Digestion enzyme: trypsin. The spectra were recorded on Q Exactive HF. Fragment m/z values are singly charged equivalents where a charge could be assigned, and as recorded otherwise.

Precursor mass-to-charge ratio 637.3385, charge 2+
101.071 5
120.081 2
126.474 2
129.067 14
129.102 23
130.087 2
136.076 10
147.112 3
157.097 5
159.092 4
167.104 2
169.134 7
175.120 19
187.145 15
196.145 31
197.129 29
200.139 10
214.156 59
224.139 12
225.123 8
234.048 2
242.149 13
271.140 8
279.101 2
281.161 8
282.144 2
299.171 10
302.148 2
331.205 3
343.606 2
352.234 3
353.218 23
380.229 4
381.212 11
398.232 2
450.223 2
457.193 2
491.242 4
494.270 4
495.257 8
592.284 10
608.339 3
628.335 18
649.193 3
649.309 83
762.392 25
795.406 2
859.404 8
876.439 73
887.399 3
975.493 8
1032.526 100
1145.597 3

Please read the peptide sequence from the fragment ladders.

The precursor, m/z 637.3385 with charge state 2+, has neutral mass 1272.662 Da.

From the C-terminus, the y series, with water plus one proton (19.018) as its origin:
y1 175.120: +156.102 = R
y? 331.205: +156.085 = a gap that could be R, or G + V
y? 491.242: +160.037 = C(+57.02)
y? 592.284: +101.042 = T
y? 649.309: +57.025 = G
y? 762.392: +113.083 = L/I
y? 876.439: +114.047 = N
y? 975.493: +99.054 = V
y? 1032.526: +57.033 = G
y? 1145.597: +113.071 = L/I
Delta mass, final y ion to intact peptide (MH+): 128.07 = Q

The b series goes from the N-terminus, and its starting value is a proton (1.007):
b2 242.149: +241.142 = a gap that could be L/I + Q
b3 299.171: +57.022 = G

Partial sequence: QLGVNLGTC[Carbamidomethyl](156.085 Da)R. Mass does not tell L from I, so L stands for either.

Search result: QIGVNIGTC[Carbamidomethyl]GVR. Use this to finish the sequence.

GV accounts for the 156.085 gap (calc. 156.090).
The peptide's calculated mass is 1272.661 Da.

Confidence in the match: 99%
Peaks accounted for: {"a1": 101.07, "int(GV-CO)": 129.10, "int(GV)": 157.10, "y1": 175.12, "a2": 214.16, "b2-H2O": 224.14, "b2-NH3": 225.12, "b2": 242.15, "int(GVN)": 271.14, "b3-H2O": 281.16, "b3-NH3": 282.14, "b3": 299.17, "y3": 331.21, "b4-H2O": 380.23, "b4-NH3": 381.21, "y4": 491.24, "b5-H2O": 494.27, "b5-NH3": 495.26, "y5": 592.28, "b6-NH3": 608.34, "parent-H2O²⁺": 628.34, "y6": 649.31, "y7": 762.39, "y8-NH3": 859.40, "y8": 876.44, "y9": 975.49, "y10": 1032.53, "y11": 1145.60}